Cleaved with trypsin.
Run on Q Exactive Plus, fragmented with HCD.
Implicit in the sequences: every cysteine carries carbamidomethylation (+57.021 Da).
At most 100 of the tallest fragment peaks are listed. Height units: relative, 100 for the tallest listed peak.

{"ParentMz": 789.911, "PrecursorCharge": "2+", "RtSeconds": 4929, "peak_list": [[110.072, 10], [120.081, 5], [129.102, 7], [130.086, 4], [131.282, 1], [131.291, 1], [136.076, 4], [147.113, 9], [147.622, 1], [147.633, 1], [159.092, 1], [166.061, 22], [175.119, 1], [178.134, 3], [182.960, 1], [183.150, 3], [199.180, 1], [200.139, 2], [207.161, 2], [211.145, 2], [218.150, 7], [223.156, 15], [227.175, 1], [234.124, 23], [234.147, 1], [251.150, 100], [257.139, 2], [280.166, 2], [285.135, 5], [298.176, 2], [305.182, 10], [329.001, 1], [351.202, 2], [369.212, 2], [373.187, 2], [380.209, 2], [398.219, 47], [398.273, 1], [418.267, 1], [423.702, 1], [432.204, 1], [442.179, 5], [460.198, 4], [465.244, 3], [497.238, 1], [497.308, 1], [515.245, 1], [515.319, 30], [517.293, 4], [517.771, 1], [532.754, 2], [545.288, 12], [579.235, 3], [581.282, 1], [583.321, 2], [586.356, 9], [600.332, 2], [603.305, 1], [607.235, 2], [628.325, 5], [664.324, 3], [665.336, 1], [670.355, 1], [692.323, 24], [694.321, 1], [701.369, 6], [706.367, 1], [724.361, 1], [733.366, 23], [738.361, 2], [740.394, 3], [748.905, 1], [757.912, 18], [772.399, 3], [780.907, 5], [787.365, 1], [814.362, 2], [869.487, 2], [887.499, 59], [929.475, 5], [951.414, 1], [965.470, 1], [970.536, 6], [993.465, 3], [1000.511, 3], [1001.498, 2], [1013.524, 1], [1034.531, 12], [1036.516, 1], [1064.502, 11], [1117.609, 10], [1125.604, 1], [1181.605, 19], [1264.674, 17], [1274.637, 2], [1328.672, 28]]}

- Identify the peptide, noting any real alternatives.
  LHFFM[+15.9949]PGFAPLSAK (confidence 0.99)

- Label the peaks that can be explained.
  imm H 110.072, imm F 120.081, y1-18 129.102, y1-17 130.086, y1 147.113, int(PL-28) 183.150, y2-18 200.139, int(PL) 211.145, y2 218.150, a2 223.156, b2 251.150, int(HF-28) 257.139, int(PLS-18) 280.166, int(HF) 285.135, int(PLS) 298.176, y3 305.182, int(APLS) 369.212, int(PGFA) 373.187, b3-18 380.209, b3 398.219, y4 418.267, b7^2 423.702, int(HFF) 432.204, int(FFM[+15.9949]) 442.179, b8^2 497.238, y5-18 497.308, y5 515.319, a4 517.293, y10^2 517.771, b9^2 532.754, b4 545.288, int(HFFM[+15.9949]) 579.235, b10^2 581.282, int(PGFAPL) 583.321, y6 586.356, b5-64 628.325, a5 664.324, b5 692.323, y13-64^2 701.369, y13-18^2 724.361, y13^2 733.366, precursor-64^2 757.912, precursor-18^2 780.907, y9-18 869.487, y9 887.499, a8 965.470, y10-64 970.536, b8 993.465, b9-64 1000.511, y10 1034.531, b9 1064.502, y11-64 1117.609, y11 1181.605, y12-64 1264.674, b11 1274.637, y12 1328.672

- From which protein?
  Tubulin beta chain (L5515_003779, A0AAE9JBF4, Caenorhabditis briggsae), residues 280 to 293 (other genes whose proteins hold it: 6).

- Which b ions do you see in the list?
  b2, b3, b4, b5, b7, b8, b9, b10 and b11.

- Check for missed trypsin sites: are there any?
  None.